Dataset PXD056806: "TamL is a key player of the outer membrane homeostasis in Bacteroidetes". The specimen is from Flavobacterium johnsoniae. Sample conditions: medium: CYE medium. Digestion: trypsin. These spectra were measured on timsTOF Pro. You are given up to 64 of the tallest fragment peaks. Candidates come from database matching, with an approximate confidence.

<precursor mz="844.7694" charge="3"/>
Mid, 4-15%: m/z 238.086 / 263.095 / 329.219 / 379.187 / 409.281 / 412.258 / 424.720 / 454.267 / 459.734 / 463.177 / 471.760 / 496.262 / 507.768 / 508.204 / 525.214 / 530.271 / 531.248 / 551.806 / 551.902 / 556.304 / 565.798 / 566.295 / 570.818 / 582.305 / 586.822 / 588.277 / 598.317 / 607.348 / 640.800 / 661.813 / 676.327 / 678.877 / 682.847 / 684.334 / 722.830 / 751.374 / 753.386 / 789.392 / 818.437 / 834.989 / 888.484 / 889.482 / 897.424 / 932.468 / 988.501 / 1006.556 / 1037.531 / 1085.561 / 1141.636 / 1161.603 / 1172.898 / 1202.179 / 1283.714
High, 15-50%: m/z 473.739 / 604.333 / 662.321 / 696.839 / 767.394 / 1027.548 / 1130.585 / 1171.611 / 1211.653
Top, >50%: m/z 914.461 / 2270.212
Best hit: MMPYSDKGNLIAAILFYENTLK
Reliability: 90%
Runners-up: n/a
Elemental formula: C116H182N26O33S2 | Monoisotopic mass: 2531.2804 Da | Error: +2.4 ppm | Explained intensity: 42% | Bond coverage: 7 of 21 | Neutral mass: 2531.286 Da
Assignments: 412.258 internal NLIA, 508.204 internal YENT, 570.818 y9++, 604.333 y5, 696.839 b13++, 753.386 b14++, 767.394 y6, 897.424 y7-NH3, 914.461 y7, 1027.548 y8, 1211.653 y10, 2270.212 y20